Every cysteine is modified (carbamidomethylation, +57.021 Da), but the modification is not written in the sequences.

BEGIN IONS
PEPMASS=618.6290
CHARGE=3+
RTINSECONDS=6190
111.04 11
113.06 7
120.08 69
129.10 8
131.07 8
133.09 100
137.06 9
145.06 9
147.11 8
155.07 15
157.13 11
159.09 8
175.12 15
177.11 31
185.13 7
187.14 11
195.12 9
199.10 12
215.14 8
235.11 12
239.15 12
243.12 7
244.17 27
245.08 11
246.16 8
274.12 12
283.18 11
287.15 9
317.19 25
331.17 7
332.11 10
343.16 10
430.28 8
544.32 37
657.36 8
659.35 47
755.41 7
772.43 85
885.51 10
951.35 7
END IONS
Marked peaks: 175.12: y1, 246.16: y2, 317.19: y3, 430.28: y4, 544.32: y5, 659.35: y6, 772.43: y7, 885.51: y8, 145.06: b2, 755.41: y7-NH3, 274.12: b3-H2O, 951.35: b9-H2O, 157.13: internal-LA-CO, 185.13: internal-LA, 187.14: internal-TI-CO, 215.14: internal-TI, 235.11: internal-SF, 245.08: internal-DE, 332.11: internal-SDE, 343.16: internal-LDN, 120.08: Imm-F
Ranked matches:
- GSFSDEMNTILDNLAAR (near certain, 99%)
Mods: none
Theoretical neutral mass: 1852.8625 Da
Bond coverage: 9 of 16
Protein's organism: Homo sapiens
Residues the ladder does not order: G1-S2, F3-T9

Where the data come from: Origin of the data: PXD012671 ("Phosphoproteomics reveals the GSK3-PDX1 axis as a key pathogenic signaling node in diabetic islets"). Organisms in this study: Homo sapiens and Mus musculus. Conditions of this sample: material: pancreatic islets. Protease used: trypsin. Fragmentation by HCD; spectra measured on Q Exactive.